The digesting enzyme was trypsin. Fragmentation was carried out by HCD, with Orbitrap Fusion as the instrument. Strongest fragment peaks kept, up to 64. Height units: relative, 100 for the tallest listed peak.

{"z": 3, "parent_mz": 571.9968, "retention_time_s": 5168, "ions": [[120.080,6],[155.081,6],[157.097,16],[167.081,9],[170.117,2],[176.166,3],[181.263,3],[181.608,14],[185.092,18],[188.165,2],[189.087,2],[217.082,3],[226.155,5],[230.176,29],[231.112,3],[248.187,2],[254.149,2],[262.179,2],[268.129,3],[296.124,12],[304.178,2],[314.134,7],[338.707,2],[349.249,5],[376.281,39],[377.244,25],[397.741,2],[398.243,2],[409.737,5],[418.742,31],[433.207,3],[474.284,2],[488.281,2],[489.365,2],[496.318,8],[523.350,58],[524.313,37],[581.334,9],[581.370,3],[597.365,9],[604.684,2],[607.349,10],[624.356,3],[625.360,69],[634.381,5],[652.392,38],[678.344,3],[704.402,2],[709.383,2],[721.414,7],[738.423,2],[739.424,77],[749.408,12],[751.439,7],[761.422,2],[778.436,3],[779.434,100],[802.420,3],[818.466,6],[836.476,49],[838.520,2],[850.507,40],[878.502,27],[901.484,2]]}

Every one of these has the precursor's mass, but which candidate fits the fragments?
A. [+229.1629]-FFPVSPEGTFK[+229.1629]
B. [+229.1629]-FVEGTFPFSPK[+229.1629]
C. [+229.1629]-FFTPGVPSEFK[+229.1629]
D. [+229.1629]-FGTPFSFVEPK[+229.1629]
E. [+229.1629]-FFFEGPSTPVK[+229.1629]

The answer is C.

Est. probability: 0.99
Assignments: [(120.080, "immonium F"), (155.081, "internal PG"), (157.097, "internal GV"), (167.081, "internal PS-H2O"), (185.092, "internal PS"), (189.087, "internal SE-CO"), (217.082, "internal SE"), (262.179, "y2^2+"), (349.249, "a1"), (376.281, "y1"), (377.244, "b1"), (409.737, "y5-H2O^2+"), (418.742, "y5^2+"), (488.281, "y7-NH3^2+"), (496.318, "a2"), (523.350, "y2"), (524.313, "b2"), (597.365, "a3"), (607.349, "b3-H2O"), (625.360, "b3"), (634.381, "y3-H2O"), (652.392, "y3"), (704.402, "b4-H2O"), (721.414, "y4-H2O"), (739.424, "y4"), (751.439, "a5"), (761.422, "b5-H2O"), (779.434, "b5"), (818.466, "y5-H2O"), (836.476, "y5"), (850.507, "a6"), (878.502, "b6")]